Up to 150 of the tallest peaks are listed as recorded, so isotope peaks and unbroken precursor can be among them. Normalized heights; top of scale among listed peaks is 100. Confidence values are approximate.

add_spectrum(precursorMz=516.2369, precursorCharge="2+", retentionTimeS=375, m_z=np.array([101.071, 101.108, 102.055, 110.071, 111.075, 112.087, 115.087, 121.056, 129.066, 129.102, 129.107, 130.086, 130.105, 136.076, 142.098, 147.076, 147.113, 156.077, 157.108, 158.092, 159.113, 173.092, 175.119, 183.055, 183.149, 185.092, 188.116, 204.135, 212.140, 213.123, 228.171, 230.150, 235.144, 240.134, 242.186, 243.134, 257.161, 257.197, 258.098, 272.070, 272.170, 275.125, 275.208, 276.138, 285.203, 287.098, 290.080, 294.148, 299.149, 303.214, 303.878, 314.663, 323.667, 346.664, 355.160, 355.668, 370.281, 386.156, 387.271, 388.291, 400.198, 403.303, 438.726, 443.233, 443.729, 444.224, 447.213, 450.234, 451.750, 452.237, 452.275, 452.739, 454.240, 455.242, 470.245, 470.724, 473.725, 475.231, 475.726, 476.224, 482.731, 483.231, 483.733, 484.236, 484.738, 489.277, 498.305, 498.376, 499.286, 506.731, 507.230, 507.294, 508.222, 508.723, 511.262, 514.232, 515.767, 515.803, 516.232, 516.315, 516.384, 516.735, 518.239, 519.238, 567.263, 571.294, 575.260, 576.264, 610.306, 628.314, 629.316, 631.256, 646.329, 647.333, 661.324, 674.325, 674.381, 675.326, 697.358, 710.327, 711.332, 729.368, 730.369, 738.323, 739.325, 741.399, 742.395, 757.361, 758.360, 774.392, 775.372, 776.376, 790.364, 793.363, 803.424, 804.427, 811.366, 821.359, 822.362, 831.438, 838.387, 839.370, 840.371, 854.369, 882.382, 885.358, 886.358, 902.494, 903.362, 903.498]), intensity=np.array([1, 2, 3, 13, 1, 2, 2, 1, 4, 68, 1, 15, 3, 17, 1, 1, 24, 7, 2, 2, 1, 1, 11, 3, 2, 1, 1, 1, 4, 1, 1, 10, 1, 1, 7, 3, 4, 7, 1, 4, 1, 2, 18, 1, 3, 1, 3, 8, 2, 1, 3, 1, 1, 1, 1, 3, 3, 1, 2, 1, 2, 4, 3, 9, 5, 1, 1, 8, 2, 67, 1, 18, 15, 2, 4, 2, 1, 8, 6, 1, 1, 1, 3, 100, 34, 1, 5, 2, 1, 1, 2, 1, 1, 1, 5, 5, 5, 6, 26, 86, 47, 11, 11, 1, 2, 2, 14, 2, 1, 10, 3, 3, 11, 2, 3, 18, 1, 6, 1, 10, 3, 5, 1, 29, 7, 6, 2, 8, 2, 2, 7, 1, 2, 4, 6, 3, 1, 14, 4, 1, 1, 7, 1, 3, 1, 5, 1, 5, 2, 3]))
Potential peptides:
* RM(ox)VDGYM(ox)K, near certain
Mass error: +1.6 ppm | Intensity explained: 47% | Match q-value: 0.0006 | Precursor neutral mass: 1030.459 Da | Residues whose order the peaks leave open: R1-D4
Marked peaks: 101.108 imm. K, 112.087 imm. R-17, 129.102 y1-18, 130.086 y1-17, 130.105 y1-18 isotope, 136.076 imm. Y, 147.113 y1, 230.150 y2-64, 276.138 y2-18, 294.148 y2, 450.234 y4-64, 454.240 b4-64, 455.242 b4-64 isotope, 484.236 prec-64^2+, 484.738 prec-64^2+ isotope, 507.230 prec-18^2+, 511.262 b5-64, 514.232 y4, 516.232 prec^2+, 516.735 prec^2+ isotope, 518.239 b4, 519.238 b4 isotope, 575.260 b5, 576.264 b5 isotope, 674.325 b6-64, 675.326 b6-64 isotope, 710.327 a6, 711.332 a6 isotope, 738.323 b6, 739.325 b6 isotope, 811.366 y7-64, 821.359 b7-64, 822.362 b7-64 isotope, 885.358 b7, 886.358 b7 isotope

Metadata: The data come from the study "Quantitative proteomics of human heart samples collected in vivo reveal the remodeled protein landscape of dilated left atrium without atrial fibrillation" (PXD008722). Source species: Homo sapiens. Sample conditions: material: right atrium biopsy; clinical group: mitral valve regurgitation; fraction: 7. Proteolysis: trypsin. Spectra were acquired by HCD fragmentation; the instrument was Q Exactive.